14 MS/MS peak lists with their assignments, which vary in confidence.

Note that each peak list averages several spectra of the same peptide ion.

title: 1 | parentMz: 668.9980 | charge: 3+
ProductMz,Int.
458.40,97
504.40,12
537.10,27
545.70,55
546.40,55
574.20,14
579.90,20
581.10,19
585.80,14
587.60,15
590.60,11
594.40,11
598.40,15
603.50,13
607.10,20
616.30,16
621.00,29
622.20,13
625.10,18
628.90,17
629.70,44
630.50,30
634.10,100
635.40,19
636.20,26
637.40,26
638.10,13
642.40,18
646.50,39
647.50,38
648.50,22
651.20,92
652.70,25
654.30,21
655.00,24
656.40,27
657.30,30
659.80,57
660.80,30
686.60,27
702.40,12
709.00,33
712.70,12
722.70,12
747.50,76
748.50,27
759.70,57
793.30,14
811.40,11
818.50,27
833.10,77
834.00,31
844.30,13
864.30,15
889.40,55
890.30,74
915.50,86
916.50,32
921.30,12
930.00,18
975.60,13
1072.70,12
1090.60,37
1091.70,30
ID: GMIDSLAQVLTELDENEK [good, 90%]
Explained intensity: 35%
Fragment assignments: 634.10 y5; 458.40 b9(2+); 915.50 b9; 747.50 y6; 659.80 y11(2+); 545.70 y9(2+); 629.70 b12(2+); 1090.60 y9; 916.50 b9 iso1; 1091.70 y9 iso1; 748.50 y6 iso1; 930.00 b17(2+); 616.30 y5-H2O; 504.40 b5

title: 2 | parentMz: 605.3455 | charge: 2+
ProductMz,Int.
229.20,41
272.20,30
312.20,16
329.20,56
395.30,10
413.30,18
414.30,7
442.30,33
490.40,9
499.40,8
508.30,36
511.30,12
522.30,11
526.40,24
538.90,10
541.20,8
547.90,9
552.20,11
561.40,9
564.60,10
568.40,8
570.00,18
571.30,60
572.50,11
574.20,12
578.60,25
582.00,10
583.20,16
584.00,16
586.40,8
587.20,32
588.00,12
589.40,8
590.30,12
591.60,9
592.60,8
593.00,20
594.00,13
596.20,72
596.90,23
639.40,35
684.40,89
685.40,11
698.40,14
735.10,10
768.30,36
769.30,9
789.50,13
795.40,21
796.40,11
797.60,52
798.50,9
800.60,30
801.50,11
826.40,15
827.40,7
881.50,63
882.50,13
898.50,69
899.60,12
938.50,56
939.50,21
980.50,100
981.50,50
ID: DPVTLIEIGPR [firm, 99%]
Explained intensity: 56%
Fragment assignments: 684.40 y6; 596.20 prec-H2O(2+); 898.50 y8; 881.50 b8; 571.30 y5; 329.20 y3; 938.50 b9; 797.60 y7; 768.30 b7; 508.30 b5-H2O; 639.40 b6; 442.30 y4; 272.20 y2; 526.40 b5; 939.50 b9 iso1; 413.30 b4; 312.20 b3; 882.50 b8 iso1; 899.60 y8 iso1; 685.40 y6 iso1; 769.30 b7 iso1; 798.50 y7 iso1; 547.90 y10(2+); 499.40 y9(2+); 414.30 b4 iso1

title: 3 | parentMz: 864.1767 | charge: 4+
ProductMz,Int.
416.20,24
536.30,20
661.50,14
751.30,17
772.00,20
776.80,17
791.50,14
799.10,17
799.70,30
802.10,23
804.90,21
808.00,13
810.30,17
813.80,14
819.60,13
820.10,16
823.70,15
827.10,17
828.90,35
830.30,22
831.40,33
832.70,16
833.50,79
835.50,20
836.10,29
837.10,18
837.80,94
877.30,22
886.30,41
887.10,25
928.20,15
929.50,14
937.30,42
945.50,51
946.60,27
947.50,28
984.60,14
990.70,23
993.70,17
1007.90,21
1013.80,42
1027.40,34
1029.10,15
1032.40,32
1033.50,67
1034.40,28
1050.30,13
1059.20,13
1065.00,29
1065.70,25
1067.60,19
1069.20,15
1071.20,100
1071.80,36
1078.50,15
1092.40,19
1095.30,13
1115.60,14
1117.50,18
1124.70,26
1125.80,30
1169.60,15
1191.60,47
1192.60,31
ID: DKLEEGENYKDFLTPQTEFHSPVFADVGIK [firm, 99%]
Explained intensity: 36%
Fragment assignments: 1071.20 y28(3+); 837.80 y15(2+); 1033.50 y27(3+); 945.50 y9; 937.30 y17(2+); 1013.80 b26(3+); 886.30 y16(2+); 1032.40 y10; 946.60 y9 iso1; 1124.70 y20(2+); 416.20 y4; 993.70 y18(2+); 1078.50 b9; 1169.60 y11; 791.50 b13(2+); 661.50 b11(2+)

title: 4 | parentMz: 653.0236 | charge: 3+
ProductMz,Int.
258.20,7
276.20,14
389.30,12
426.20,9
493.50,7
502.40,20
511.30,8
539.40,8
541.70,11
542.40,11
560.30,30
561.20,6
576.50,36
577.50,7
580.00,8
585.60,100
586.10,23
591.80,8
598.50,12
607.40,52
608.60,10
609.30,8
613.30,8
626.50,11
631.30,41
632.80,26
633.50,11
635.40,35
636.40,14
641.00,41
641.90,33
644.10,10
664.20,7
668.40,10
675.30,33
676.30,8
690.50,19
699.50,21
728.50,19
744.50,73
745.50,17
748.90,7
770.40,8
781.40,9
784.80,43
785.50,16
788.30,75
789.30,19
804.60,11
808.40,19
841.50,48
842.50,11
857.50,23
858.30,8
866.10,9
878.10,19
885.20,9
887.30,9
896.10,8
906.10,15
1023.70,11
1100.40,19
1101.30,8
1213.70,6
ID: ALM(+15.99)EVDLPSQLIELLEK [firm, 99%]
Explained intensity: 69%
Fragment assignments: 585.60 y10(2+); 788.30 b7; 744.50 y6; 607.40 b11(2+); 841.50 b15(2+); 784.80 b14(2+); 631.30 y5; 576.50 y10-H2O(2+); 675.30 b6; 560.30 b5; 857.50 y7; 699.50 y12(2+); 502.40 y4; 1100.40 b10; 878.10 y15-H2O(2+); 690.50 y12-H2O(2+); 728.50 b13(2+); 789.30 b7 iso1; 745.50 y6 iso1; 906.10 b16(2+); 276.20 y2; 598.50 b11-H2O(2+); 389.30 y3; 804.60 y14-H2O(2+); 541.70 b10-H2O(2+); 887.30 y15(2+); 770.40 b7-H2O; 1101.30 b10 iso1; 676.30 b6 iso1; 613.30 y5-H2O; 258.20 y2-H2O; 664.20 b12(2+); 748.90 y13(2+); 493.50 y8(2+); 1213.70 b11; 561.20 b5 iso1

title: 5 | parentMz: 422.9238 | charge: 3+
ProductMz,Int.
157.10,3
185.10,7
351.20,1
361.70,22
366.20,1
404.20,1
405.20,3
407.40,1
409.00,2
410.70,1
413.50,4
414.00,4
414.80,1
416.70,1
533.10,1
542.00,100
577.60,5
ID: IAPYLAAIGIHK [tentative, 60%]
Fragment assignments: 542.00 y10(2+); 361.70 y10(3+); 185.10 b2; 577.60 y11(2+); 157.10 a2

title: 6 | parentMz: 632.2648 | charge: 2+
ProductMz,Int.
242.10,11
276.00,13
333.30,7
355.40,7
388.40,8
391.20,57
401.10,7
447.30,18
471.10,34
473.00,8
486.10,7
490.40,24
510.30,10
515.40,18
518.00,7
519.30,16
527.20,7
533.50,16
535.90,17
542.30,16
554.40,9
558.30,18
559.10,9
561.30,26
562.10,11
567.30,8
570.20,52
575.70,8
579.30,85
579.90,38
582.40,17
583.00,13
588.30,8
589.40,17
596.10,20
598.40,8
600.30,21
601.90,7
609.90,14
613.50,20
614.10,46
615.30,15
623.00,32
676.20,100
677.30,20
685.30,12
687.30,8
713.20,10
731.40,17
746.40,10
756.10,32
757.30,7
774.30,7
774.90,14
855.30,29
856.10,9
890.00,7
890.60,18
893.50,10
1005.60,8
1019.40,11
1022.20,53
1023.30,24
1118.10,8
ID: EDEDVDAVDEK [firm, 99%]
Explained intensity: 38%
Fragment assignments: 676.20 y6; 391.20 y3; 570.20 b5-H2O; 471.10 b4-H2O; 623.00 prec-H2O(2+); 855.30 b8-H2O; 561.30 y5; 490.40 y4; 677.30 y6 iso1; 890.60 y8; 276.00 y2; 685.30 b6-H2O; 1019.40 y9; 510.30 y9(2+); 588.30 b5; 388.40 y7(2+); 774.30 b7

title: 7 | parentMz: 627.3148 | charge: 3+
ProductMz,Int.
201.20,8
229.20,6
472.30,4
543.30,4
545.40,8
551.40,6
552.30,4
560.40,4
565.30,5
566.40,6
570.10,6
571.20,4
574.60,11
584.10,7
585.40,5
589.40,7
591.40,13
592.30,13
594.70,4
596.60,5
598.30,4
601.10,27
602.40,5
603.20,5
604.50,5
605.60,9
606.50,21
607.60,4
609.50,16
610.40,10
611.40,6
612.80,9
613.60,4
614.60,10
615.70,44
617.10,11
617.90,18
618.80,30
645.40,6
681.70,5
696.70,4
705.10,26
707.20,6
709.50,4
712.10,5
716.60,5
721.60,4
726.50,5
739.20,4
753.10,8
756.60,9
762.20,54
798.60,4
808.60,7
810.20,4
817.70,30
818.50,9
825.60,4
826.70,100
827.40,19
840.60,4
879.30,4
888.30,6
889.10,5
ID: DLENFNGSIAGIIDHHK [good, 90%]
Explained intensity: 31%
Fragment assignments: 826.70 y15(2+); 762.20 y14(2+) or y6; 705.10 y13(2+); 574.60 y11(2+); 753.10 y14-H2O(2+); 201.20 a2; 229.20 b2; 472.30 b4

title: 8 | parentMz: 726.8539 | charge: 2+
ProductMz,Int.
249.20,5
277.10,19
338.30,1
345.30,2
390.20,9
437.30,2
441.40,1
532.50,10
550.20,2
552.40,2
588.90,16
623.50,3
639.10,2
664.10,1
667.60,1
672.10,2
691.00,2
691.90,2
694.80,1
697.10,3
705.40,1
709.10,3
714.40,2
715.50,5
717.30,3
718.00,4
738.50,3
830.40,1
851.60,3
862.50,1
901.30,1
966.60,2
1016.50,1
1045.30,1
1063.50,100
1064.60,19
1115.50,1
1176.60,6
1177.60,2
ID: FEIPDLDADVYR [firm, 99%]
Explained intensity: 86%
Fragment assignments: 1063.50 y9; 1064.60 y9 iso1; 277.10 b2; 588.90 y10(2+); 532.50 y9(2+); 390.20 b3; 1176.60 y10; 249.20 a2; 715.50 b6; 718.00 prec-H2O(2+); 738.50 y6; 623.50 y5; 851.60 y7; 1177.60 y10 iso1; 966.60 y8; 437.30 y3; 552.40 y4; 1016.50 b9; 338.30 y2

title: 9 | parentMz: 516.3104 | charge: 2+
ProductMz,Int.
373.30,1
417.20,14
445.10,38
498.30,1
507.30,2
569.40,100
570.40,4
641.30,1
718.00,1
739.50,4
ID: EYGLPVIIK [good, 90%]
Explained intensity: 90%
Fragment assignments: 569.40 y5; 445.10 b4-H2O; 739.50 y7; 570.40 y5 iso1; 507.30 prec-H2O(2+); 373.30 y3; 641.30 b6-H2O

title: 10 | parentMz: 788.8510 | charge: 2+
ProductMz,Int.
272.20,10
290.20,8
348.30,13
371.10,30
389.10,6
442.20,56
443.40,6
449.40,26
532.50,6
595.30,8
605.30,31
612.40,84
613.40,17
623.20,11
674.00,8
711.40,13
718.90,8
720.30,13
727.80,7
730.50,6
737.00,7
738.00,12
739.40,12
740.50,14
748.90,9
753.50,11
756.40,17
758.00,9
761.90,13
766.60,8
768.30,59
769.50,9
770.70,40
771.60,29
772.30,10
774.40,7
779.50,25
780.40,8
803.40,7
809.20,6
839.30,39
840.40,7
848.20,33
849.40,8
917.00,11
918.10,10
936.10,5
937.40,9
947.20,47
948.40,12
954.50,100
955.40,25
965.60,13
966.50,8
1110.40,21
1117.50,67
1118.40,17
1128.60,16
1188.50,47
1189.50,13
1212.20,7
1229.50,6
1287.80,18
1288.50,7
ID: EC(+57.02)VAYDAGVYTSNK [firm, 99%]
Explained intensity: 65%
Fragment assignments: 954.50 y9; 612.40 y5; 1117.50 y10; 768.30 y7; 442.20 b4-H2O; 1188.50 y11; 839.30 y8; 605.30 b5-H2O; 371.10 b3-H2O; 449.40 y4; 955.40 y9 iso1; 1110.40 b10-H2O; 1287.80 y12; 1118.40 y10 iso1; 613.40 y5 iso1; 1128.60 b10; 348.30 y3; 965.60 b9; 1189.50 y11 iso1; 720.30 b6-H2O; 711.40 y6; 623.20 b5; 272.20 b2-H2O; 290.20 b2; 966.50 b9 iso1; 840.40 y8 iso1; 1288.50 a12; 1229.50 b11; 809.20 b7; 389.10 b3; 443.40 b4-H2O iso1

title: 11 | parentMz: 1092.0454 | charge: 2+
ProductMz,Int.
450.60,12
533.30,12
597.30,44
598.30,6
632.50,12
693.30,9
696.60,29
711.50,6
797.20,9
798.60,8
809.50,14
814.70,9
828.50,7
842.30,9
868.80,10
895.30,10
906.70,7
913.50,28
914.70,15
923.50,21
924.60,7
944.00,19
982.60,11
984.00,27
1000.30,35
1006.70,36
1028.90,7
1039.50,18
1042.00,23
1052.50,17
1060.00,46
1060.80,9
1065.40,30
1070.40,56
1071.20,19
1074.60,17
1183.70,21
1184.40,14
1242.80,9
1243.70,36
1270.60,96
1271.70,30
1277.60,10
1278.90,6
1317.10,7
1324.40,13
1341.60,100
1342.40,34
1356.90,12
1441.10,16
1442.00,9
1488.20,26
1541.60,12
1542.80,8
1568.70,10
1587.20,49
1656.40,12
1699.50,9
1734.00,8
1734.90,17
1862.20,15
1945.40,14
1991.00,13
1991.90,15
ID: AILGGDDTVASIM(+15.99)NLVM(+15.99)QFR [firm, 99%]
Explained intensity: 48%
Fragment assignments: 1341.60 y11; 1270.60 y10; 1070.40 y8; 597.30 y4; 1000.30 y18(2+) or b11; 1342.40 y11 iso1; 1271.70 y10 iso1; 696.60 y5; 913.50 b10; 923.50 y7; 1183.70 y9; 1052.50 y8-H2O; 1991.90 b19-H2O iso1; 809.50 y6; 1991.00 b19-H2O; 1541.60 y13; 982.60 b11-H2O; 1568.70 b16-H2O; 842.30 b9; 1734.00 b17; 924.60 y7 iso1; 598.30 y4 iso1

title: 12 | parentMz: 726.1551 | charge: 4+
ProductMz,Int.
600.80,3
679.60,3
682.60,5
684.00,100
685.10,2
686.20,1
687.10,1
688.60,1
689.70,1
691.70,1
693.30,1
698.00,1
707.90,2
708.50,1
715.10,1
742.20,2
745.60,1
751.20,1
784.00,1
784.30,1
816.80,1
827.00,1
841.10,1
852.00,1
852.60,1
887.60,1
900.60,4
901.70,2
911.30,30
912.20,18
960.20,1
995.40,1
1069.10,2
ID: GIPDGLVISHLPYGPTLSFSLHNVVLR [good, 90%]
Explained intensity: 66%
Fragment assignments: 684.00 y18(3+); 911.30 y25(3+); 1069.10 y19(2+)

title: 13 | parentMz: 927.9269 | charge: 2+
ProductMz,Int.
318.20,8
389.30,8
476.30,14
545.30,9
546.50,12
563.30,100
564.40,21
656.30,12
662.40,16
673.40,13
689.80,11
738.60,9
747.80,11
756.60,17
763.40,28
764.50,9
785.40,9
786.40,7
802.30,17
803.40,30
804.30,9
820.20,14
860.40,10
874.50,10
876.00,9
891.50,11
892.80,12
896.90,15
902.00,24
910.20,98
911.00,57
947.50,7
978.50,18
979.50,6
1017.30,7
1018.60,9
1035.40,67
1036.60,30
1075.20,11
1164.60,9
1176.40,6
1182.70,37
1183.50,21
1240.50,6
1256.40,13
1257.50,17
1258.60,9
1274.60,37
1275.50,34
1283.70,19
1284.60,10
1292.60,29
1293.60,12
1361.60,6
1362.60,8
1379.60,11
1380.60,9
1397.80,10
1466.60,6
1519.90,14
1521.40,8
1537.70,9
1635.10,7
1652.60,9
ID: DDINNTFGSQTVSSANGK [firm, 99%]
Explained intensity: 66%
Fragment assignments: 563.30 y6; 1035.40 y11; 1182.70 y12; 1274.60 b12-H2O; 1275.50 b12-H2O iso1; 1036.60 y11 iso1; 803.40 b7-NH3; 1292.60 b12; 763.40 y8; 1183.50 y12 iso1; 564.40 y6 iso1; 1283.70 y13; 978.50 y10; 756.60 y15(2+); 802.30 b7-H2O; 662.40 y7; 476.30 y5; 673.40 b6; 656.30 b6-NH3; 1293.60 b12 iso1; 1379.60 b13; 891.50 y9; 860.40 b8-NH3; 1397.80 y14; 874.50 y9-NH3; 1284.60 y13 iso1; 1018.60 y11-NH3; 804.30 b7-NH3 iso1; 1380.60 b13 iso1; 1164.60 y12-H2O; 545.30 y6-H2O; 1537.70 b15; 764.50 y8 iso1; 1362.60 b13-NH3; 389.30 y4; 318.20 y3; 947.50 b9-NH3; 1361.60 b13-H2O; 1176.40 b11-NH3; 979.50 y10 iso1; 1466.60 b14

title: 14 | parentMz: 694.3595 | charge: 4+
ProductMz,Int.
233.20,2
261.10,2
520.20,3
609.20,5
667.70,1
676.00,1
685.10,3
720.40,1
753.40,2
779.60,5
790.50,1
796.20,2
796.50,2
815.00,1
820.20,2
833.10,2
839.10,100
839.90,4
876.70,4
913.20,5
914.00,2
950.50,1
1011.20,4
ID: FLGAEVHPVPVAPFSNPLNYNHQAR [good, 90%]
Explained intensity: 82%
Fragment assignments: 839.10 y23(3+); 913.20 y16(2+); 779.60 y13(2+); 876.70 y24(3+); 1011.20 y18(2+); 520.20 y13(3+); 753.40 y20(3+); 233.20 a2; 950.50 b9

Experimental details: Organism(s): Schizosaccharomyces pombe. Ions fragmented via CID. MS2 resolution: low (0.5 m/z tolerance).